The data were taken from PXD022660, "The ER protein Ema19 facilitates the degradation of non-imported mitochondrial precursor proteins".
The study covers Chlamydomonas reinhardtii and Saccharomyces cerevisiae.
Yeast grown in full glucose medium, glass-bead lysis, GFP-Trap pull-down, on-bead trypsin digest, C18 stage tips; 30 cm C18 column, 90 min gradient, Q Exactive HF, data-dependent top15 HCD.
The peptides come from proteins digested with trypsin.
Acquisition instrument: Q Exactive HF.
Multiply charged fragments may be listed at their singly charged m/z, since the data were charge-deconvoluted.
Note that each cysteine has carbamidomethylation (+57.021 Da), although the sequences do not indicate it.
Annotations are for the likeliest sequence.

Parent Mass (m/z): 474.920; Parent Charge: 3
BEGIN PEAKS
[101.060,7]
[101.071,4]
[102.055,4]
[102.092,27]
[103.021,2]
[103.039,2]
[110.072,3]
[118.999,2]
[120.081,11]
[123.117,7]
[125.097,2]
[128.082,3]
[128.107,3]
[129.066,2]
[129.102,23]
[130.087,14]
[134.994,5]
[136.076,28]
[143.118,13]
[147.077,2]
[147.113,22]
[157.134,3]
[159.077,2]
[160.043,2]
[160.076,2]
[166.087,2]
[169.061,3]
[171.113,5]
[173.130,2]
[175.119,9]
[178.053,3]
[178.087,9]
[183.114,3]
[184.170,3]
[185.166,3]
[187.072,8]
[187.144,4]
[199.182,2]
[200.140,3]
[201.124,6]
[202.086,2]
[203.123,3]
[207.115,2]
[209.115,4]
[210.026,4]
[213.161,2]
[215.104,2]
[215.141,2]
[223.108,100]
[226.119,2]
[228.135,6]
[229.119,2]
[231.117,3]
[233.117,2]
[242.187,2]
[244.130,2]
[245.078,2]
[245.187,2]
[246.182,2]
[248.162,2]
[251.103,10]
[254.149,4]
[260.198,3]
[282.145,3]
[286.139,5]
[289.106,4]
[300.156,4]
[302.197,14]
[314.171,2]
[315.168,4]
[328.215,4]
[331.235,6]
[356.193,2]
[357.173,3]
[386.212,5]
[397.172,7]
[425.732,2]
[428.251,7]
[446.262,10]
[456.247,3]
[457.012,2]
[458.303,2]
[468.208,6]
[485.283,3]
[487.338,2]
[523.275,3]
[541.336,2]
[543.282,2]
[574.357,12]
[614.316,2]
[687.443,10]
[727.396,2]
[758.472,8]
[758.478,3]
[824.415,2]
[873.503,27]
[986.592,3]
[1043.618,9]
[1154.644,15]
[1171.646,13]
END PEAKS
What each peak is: y_1 at 147.113, y_2 at 260.198, y_3 at 331.235, y_4 at 446.262, y_5 at 574.357, y_6 at 687.443, y_7 at 758.478, y_8 at 873.503, y_9 at 986.592, y_10 at 1043.618, b_2 at 251.103, y_1-H2O at 129.102, y_1-NH3 at 130.087, y_2-H2O at 242.187, y_4-H2O at 428.251, y_9-NH3++ at 485.283, y_11-H2O at 1154.644, a_2 at 223.108, internal-GI-CO at 143.118, internal-EG-CO at 159.077, internal-EG-H2O at 169.061, internal-GI at 171.113, internal-EG at 187.072, internal-ID-CO at 201.124, internal-ID at 229.119, internal-KD at 244.130, internal-EGI-H2O at 282.145, internal-GID at 286.139, internal-EGI at 300.156, internal-KDA at 315.168, E immonium at 102.055, Y immonium at 136.076
Peptide call: SYEGIDAIKDALK
Confidence: 0.99
Modifications: none | Formula: C63H103N15O22 | Explained intensity: 58% | Cleavages seen: 11 of 12 | Source protein: Eukaryotic translation initiation factor 2 subunit alpha (SUI2, P20459) | Species: Saccharomyces cerevisiae | Measured neutral mass: 1421.738 Da | Specificity: one end was not made by the enzyme